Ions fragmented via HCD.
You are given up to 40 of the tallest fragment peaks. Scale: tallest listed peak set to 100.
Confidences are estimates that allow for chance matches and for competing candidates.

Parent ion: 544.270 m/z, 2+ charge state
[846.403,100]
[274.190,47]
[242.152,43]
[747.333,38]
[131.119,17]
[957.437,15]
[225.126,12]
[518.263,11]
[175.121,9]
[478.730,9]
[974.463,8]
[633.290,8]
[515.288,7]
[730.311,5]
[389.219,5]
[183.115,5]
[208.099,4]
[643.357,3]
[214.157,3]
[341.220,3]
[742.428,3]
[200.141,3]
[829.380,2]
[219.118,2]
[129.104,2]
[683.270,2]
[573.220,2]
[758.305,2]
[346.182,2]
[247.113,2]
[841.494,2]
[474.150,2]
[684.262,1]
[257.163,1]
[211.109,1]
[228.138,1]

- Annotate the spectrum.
  y1 175.121
int. QV-CO 200.141
a2 214.157
b2-NH3 225.126
int. QV 228.138
b2 242.152
y2-NH3 257.163
y2 274.190
b3 341.220
y3 389.219
int. NDED 474.150
y8-H2O++ 478.730
y4 518.263
y5 633.290
y6-NH3 730.311
y6 747.333
y7-NH3 829.380
y7 846.403
y8-NH3 957.437
y8 974.463

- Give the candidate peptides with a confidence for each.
  * IQVNDEDVR [good]

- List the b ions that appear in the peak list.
  b2 and b3.